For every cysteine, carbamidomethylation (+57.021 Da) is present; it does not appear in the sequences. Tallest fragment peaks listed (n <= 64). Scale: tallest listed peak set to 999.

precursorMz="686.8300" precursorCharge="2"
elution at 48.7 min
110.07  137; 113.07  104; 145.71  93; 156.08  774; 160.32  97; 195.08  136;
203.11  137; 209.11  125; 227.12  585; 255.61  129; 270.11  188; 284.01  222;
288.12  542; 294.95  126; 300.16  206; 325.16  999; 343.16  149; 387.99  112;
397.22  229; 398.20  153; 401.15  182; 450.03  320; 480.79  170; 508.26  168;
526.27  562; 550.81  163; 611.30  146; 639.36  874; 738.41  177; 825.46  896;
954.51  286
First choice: ETGMESVIEAVAH
ID confidence: confident
Modified residues: none
Molecular formula: C57H93N15O22S
Precursor error: +8.3 ppm
Share of listed intensity explained: 61%
Cleavages seen: 7 of 12
Neutral mass: 1371.645 Da
Order not fixed by the main ion series: E1-G3, M4-E5, S6-V7, A10-V11
Labelled peaks:
110.07  137 H immonium; 113.07  104 unknown; 145.71  93 unknown; 156.08  774 y1; 160.32  97 unknown; 195.08  136 unknown;
203.11  137 a2; 209.11  125 y2-18; 227.12  585 y2; 255.61  129 unknown; 270.11  188 b3-18; 284.01  222 unknown;
288.12  542 b3; 294.95  126 unknown; 300.16  206 int(EAV); 325.16  999 unknown; 343.16  149 unknown; 387.99  112 unknown;
397.22  229 y4; 398.20  153 unknown; 401.15  182 b4-18; 450.03  320 unknown; 480.79  170 unknown; 508.26  168 y5-18;
526.27  562 y5; 550.81  163 unknown; 611.30  146 unknown; 639.36  874 y6; 738.41  177 unknown; 825.46  896 y8;
954.51  286 unknown

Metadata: Sample organism: Homo sapiens. Fragment ions were generated by HCD.